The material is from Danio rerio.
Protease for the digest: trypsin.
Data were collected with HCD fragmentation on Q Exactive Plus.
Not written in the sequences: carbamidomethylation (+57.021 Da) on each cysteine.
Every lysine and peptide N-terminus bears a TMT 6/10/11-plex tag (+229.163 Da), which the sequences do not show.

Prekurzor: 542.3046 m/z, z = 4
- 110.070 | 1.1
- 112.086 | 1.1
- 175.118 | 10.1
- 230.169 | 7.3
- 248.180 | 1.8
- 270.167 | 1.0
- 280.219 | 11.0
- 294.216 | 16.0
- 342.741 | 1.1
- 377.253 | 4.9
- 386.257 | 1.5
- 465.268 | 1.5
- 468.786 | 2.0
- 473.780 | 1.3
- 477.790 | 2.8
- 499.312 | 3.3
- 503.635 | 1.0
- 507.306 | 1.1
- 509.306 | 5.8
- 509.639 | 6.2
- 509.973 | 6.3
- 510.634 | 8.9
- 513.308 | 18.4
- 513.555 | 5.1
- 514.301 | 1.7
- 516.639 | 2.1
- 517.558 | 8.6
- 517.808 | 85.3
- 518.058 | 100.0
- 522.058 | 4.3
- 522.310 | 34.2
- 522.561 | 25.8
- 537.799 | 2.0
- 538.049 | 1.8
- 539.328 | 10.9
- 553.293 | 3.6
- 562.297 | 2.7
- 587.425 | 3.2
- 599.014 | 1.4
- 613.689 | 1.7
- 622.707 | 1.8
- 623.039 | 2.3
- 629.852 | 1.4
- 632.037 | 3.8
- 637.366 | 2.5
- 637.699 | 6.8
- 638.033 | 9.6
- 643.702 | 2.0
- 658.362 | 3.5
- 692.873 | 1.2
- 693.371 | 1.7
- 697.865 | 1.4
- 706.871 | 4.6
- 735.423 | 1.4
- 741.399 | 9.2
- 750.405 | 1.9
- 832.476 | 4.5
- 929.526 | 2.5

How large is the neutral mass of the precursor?
First m/z − 1.00728, then × 4: 2165.189 Da.

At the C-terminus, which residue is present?
R = arginine.

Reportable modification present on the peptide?
Yes, the peptide is modified: phosphorylation on S3.

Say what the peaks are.
| m/z | ion |
|---|---|
| 112.086 | immonium R-NH3 |
| 175.118 | y1 |
| 230.169 | cleaved tag |
| 270.167 | y5²⁺ |
| 294.216 | b1²⁺ |
| 342.741 | b2²⁺ |
| 377.253 | b3-H3PO4²⁺ |
| 465.268 | y9-NH3²⁺ |
| 473.780 | y9²⁺ |
| 477.790 | b6-H3PO4²⁺ |
| 513.308 | b7-H3PO4²⁺ |
| 517.808 | p-H3PO4⁴⁺ |
| 518.058 | p-H3PO4⁴⁺ M+1 |
| 522.310 | y10²⁺ |
| 537.799 | p-H2O⁴⁺ |
| 538.049 | p-NH3⁴⁺ |
| 539.328 | y5 |
| 553.293 | b7-H2O²⁺ |
| 562.297 | b7²⁺ |
| 587.425 | b1 |
| 629.852 | y13²⁺ |
| 658.362 | y14²⁺ |
| 692.873 | y15-H3PO4²⁺ |
| 693.371 | y15-H3PO4²⁺ M+1 |
| 735.423 | y7-NH3 |
| 741.399 | y16-H3PO4²⁺ |
| 832.476 | y8-NH3 |
| 929.526 | y9-NH3 |

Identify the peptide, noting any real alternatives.
KPS(+79.97)GGSAPPPGRPPAVR (secure)

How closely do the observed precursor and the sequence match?
+0.8 ppm, based on a calculated m/z of 542.3042.

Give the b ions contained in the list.
b1, b2 and b7.

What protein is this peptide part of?
dynamin GTPase (dnm2b, Q6P122), residues 762 to 778.